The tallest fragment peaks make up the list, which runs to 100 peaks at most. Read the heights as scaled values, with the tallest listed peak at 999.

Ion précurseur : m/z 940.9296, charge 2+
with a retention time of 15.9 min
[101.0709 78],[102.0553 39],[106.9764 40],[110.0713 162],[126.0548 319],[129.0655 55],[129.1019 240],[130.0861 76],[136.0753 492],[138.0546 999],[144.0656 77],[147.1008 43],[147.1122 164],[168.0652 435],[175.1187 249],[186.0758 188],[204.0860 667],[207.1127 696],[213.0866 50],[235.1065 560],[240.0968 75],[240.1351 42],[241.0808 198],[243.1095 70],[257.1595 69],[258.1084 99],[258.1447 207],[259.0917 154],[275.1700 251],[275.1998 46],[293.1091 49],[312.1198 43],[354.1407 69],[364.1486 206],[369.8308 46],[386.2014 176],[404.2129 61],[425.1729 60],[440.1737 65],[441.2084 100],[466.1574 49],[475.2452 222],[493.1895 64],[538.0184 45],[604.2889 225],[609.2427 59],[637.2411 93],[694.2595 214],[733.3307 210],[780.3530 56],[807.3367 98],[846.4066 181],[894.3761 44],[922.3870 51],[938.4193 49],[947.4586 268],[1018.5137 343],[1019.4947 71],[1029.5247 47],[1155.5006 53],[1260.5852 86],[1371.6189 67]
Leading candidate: AYEEQNQATLEEAEQK
Probability correct: 99%
Lower-ranked matches: -
PTMs: none
Precursor mass error: +0.6 ppm
Share of listed intensity explained: 55%
Fragment ions:
| m/z | ion |
|---|---|
| 147.1122 | y1+ |
| 275.1700 | y2+ |
| 404.2129 | y3+ |
| 475.2452 | y4+ |
| 604.2889 | y5+ |
| 733.3307 | y6+ |
| 846.4066 | y7+ |
| 947.4586 | y8+ |
| 1018.5137 | y9+ |
| 1260.5852 | y11+ |
| 235.1065 | b2+ |
| 364.1486 | b3+ |
| 493.1895 | b4+ |
| 129.1019 | y1-H2O+ |
| 130.0861 | y1-NH3+ |
| 257.1595 | y2-H2O+ |
| 258.1447 | y2-NH3+ |
| 386.2014 | y3-H2O+ |
| 1371.6189 | y12-NH3+ |
| 207.1127 | a2+ |
| 240.0968 | internal-EQ-H2O |
| 241.0808 | internal-EE-H2O |
| 243.1095 | internal-QN |
| 258.1084 | internal-EQ |
| 259.0917 | internal-EE |
| 293.1091 | internal-YE |
| 101.0709 | Q immonium |
| 102.0553 | E immonium |
| 136.0753 | Y immonium |

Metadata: Organism of origin: Homo sapiens. Sample conditions: run type: fraction series; material: post-mortem brain tissue; clinical group: dementia; fraction: ERLIC fraction 13. Spectra were acquired by HCD fragmentation.